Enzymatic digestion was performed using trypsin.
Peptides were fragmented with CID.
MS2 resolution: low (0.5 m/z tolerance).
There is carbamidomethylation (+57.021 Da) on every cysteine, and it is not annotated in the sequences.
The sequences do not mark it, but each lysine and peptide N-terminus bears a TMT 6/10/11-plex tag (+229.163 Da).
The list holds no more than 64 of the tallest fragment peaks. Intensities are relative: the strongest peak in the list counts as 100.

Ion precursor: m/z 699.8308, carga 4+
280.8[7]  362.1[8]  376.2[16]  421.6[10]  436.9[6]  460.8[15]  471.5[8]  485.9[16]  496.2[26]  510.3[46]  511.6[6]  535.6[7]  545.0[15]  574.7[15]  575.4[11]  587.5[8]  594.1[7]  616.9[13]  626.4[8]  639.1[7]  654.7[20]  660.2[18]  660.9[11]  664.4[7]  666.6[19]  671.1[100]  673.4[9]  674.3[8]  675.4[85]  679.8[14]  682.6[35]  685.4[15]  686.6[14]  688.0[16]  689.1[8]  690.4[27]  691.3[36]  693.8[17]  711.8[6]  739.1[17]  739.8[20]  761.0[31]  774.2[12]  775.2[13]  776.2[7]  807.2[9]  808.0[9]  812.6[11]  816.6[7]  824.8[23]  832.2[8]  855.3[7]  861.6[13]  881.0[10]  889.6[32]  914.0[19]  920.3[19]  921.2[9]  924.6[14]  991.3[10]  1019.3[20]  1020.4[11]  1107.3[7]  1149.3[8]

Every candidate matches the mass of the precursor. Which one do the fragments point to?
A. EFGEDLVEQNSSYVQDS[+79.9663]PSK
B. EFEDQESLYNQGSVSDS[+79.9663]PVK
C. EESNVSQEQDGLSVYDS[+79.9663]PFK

Candidate A, EFGEDLVEQNSSYVQDS[+79.9663]PSK.

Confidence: fairly confident, 95%
Fragment assignments: y3^2 (280.8) | y1 (376.2) | y5^2 (421.6) | y6-98^2 (436.9) | b7^2 (510.3) | y8^2 (616.9) | y10-98^2 (654.7) | y9^2 (660.2) | parent-98^4 (675.4) | y11-98^2 (711.8) | b11^2 (739.8) | y11^2 (761.0) | b5 (807.2) | y12^2 (824.8) | b13-18^2 (855.3) | y13^2 (889.6) | b14^2 (914.0) | b6 (920.3) | b6 13C (921.2) | b7 (1019.3) | b7 13C (1020.4)